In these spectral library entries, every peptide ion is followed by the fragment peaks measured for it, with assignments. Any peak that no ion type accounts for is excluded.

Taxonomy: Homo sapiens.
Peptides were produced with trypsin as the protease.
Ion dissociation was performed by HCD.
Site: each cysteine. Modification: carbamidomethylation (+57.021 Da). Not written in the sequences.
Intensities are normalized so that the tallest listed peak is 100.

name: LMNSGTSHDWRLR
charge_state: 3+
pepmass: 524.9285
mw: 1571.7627
mzs: [110.0717,175.1196,202.0825,217.1371,245.1321,246.0915,288.2038,315.6955,359.1765,441.7384,485.2540,535.7788,555.7773,564.2882,598.8022,599.2910,607.8047,613.3590,630.3837,655.8231,656.3170,664.8271,721.3429,721.8347,728.3854,730.3468,865.4403,943.3881,952.4788]
intensities: [5,6,3,41,10,1,3,14,1,3,4,3,1,13,1,5,21,4,26,10,27,100,4,11,5,41,3,1,1]
ion: ["imm H","y1+","int(NS)","a2+","b2+","int(MN)","y2+","y4++","b3+","y6++","y7++","y8++","y9-NH3++","y9++","y10-H2O++","y10-NH3++","y10++","y4-NH3+","y4+","y11-H2O++","y11-NH3++","y11++","y12-H2O++","y12-NH3++","y5-NH3+","y12++","y6-NH3+","b9+","y7-NH3+"]
Posterior probability: 99%

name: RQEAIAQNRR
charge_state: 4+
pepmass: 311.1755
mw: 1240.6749
mzs: [101.0711,102.0552,112.0870,157.1081,157.1333,175.1186,185.1277,199.0950,200.1026,257.1715,268.1398,278.6493,285.1663,287.1635,314.1688,322.6820,370.7101,379.2240,386.2135,396.1980,397.1816,414.2084,414.7425,428.2354,457.2502,468.2179,470.2460,485.2458,556.2939,627.3304,644.3564]
intensities: [5,18,19,15,24,24,11,4,6,9,14,4,42,8,5,100,3,81,26,3,12,53,20,11,8,9,4,17,14,23,3]
ion: ["imm Q","imm E","imm R-NH3","y1-H2O+","int(AI-CO)","y1+","int(AI)","b3-NH3++","int(AQ)","a2+","b2-NH3+","y4-NH3++","b2+","y4++","y5-NH3++","y5++","y6-NH3++","y6++","a3+","b3-H2O+","b3-NH3+","b3+","y7++","y3-NH3+","a4+","b4-NH3+","int(AQNR)","b4+","y4-NH3+","y5-NH3+","y5+"]
Posterior probability: 99%

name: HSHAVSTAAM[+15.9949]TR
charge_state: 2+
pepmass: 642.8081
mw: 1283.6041
mzs: [110.0714,175.1188,181.1080,197.1031,207.0871,209.1029,225.0977,259.1391,296.1346,308.1707,344.1452,362.1557,395.2012,405.1978,415.1826,423.1982,433.1921,498.7636,514.2501,521.7569,530.7621,532.2614,542.2775,565.2734,574.2789,610.8090,633.8026,666.3232,689.3556,753.3536,788.4243,852.4219,859.4606,923.4579,996.5193,1060.5175,1083.5510,1147.5454]
intensities: [81,9,6,13,8,29,100,8,22,6,10,6,6,5,6,3,18,29,6,5,44,14,8,5,13,42,41,10,50,56,62,54,82,68,59,36,20,8]
ion: ["imm H","y1+","int(HA-CO)","a2+","b2-H2O+","int(HA)","b2+","y2-NH3+","int(SHA)","int(HAV)","b3-H2O+","b3+","int(SHAV)","a4+","b4-H2O+","y3+","b4+","y10-CH4SO++","b5-H2O+","y10-H2O++","y10++","b5+","y11-CH4SO++","y5+","y11++","precursor-CH4SO++","precursor-H2O++","y6+","y7-CH4SO+","y7+","y8-CH4SO+","y8+","y9-CH4SO+","y9+","y10-CH4SO+","y10+","y11-CH4SO+","y11+"]
Posterior probability: 99%